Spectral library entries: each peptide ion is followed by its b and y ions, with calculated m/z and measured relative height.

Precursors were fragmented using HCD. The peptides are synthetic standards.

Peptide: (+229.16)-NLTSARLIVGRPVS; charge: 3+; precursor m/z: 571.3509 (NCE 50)
1098.683 (20) b8
985.599 (10) b7
840.530 (130) y8
727.446 (170) y7
716.414 (130) b5
684.920 (30) y13^2
645.377 (330) b4
628.378 (120) y12^2
627.890 (130) b10^2
614.362 (320) y6
599.379 (60) b9^2
577.854 (10) y11^2
558.345 (390) b3
549.845 (180) b8^2
534.338 (30) y10^2
515.294 (200) y5
493.303 (160) b7^2
457.297 (550) b2
436.761 (490) b6^2
344.213 (1000) b1
302.171 (320) y3
205.118 (70) y2
106.050 (40) y1

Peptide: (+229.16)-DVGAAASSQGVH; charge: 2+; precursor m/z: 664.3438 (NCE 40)
1172.611 (30) b11
1073.542 (90) b10
1016.521 (40) b9
888.462 (40) b8
801.430 (80) b7
714.398 (150) b6
643.361 (210) b5
572.324 (130) b4
527.257 (20) y5
501.287 (50) b3
444.266 (50) b2
345.197 (150) b1
312.167 (70) y3
255.145 (60) y2
156.077 (1000) y1

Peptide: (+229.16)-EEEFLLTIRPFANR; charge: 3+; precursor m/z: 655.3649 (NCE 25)
1091.582 (95) b7
990.535 (257) b6
895.488 (1000) b13^2
877.450 (608) b5
838.466 (122) b12^2
803.441 (243) y13^2
764.366 (473) b4
738.920 (270) y12^2
680.887 (500) b9^2
674.398 (446) y11^2
617.298 (406) b3
604.320 (648) y5
488.255 (162) b2
437.256 (81) y7^2
359.213 (108) b1
302.664 (54) y5^2
175.119 (824) y1

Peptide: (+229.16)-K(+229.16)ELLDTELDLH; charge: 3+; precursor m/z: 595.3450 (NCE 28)
814.979 (200) b10^2
758.437 (1000) b9^2
727.362 (20) y6
700.924 (60) b8^2
644.382 (160) b7^2
579.860 (40) b6^2
529.337 (140) b5^2
497.272 (20) y4
471.823 (40) b4^2
415.281 (20) b3^2
384.188 (20) y3
358.739 (30) b2^2
269.161 (250) y2
156.077 (480) y1

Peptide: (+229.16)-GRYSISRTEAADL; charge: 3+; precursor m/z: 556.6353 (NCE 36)
862.427 (91) y8
768.902 (546) b12^2
711.389 (364) b11^2
691.357 (182) y12^2
675.870 (182) b10^2
640.351 (273) b9^2
525.306 (91) b7^2
347.198 (182) b4^2
247.129 (909) y2
222.150 (728) b2^2
132.102 (1000) y1

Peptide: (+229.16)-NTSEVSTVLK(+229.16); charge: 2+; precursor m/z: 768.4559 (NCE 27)
1192.699 (300) y9
1160.636 (500) b9
1091.651 (340) y8
1047.552 (400) b8
1004.619 (100) y7
948.484 (160) b7
875.576 (460) y6
847.436 (240) b6
776.508 (850) y5
689.476 (240) y4
661.335 (610) b4
588.428 (250) y3
532.293 (180) b3
489.360 (630) y2
445.261 (400) b2
376.276 (1000) y1
344.213 (540) b1

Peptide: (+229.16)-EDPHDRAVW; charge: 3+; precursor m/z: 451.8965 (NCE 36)
823.378 (10) b5
783.390 (270) y6
646.331 (300) y5
571.292 (30) b3
531.304 (80) y4
525.762 (20) b7^2
490.243 (50) b6^2
474.240 (1000) b2
440.725 (50) y7^2
392.198 (210) y6^2
359.213 (160) b1
304.166 (10) y2
205.097 (70) y1

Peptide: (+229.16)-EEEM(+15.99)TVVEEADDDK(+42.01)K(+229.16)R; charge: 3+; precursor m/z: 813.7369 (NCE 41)
1475.754 (80) y10
1376.686 (70) y9
1247.643 (90) y8
1118.600 (80) y7
1047.563 (60) y6
932.536 (180) y5
865.381 (150) b5
817.509 (270) y4
787.915 (210) y11^2
764.333 (130) b4
738.381 (100) y10^2
702.482 (410) y3
688.846 (70) y9^2
624.325 (110) y8^2
617.298 (990) b3
559.804 (230) y7^2
532.377 (60) y2
524.285 (60) y6^2
488.255 (960) b2
466.772 (660) y5^2
409.258 (620) y4^2
359.213 (1000) b1
351.745 (890) y3^2
266.692 (60) y2^2
175.119 (870) y1